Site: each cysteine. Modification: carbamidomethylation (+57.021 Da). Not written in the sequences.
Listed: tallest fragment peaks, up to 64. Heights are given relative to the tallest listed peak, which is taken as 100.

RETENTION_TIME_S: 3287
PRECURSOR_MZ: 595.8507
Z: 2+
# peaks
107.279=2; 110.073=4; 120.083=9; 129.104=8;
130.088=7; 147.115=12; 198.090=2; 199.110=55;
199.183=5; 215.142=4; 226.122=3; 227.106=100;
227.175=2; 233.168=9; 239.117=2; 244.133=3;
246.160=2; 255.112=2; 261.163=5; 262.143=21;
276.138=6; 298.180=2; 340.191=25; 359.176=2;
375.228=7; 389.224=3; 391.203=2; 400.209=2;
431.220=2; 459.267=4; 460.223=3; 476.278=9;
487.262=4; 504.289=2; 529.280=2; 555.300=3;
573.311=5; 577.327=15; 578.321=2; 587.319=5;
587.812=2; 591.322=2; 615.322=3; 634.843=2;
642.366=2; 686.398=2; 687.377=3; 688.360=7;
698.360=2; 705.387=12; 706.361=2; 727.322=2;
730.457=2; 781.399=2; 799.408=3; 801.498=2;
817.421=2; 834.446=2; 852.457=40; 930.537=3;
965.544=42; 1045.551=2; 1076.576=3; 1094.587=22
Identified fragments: [(147.115, "y(1)+ +K"), (730.457, "y(8)+"), (801.498, "y(9)+ +A"), (930.537, "y(10)+ +E"), (261.163, "b(2)+ +LF"), (129.104, "y(1)-H2O+"), (130.088, "y(1)-NH3+"), (233.168, "a(2)+"), (120.083, "imm(F)")]
Ranking: {"LFEAGVLSGLGK": 0.50}
Neutral mass: 1189.687 Da

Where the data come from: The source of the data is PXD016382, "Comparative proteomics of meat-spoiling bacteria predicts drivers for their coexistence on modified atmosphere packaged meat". The sample: material: bacterial cells; medium: meat simulation medium; time: exponential growth phase. Enzymatic digestion was performed using trypsin. Peptides were fragmented with HCD and the spectra were recorded on Q Exactive HF-X.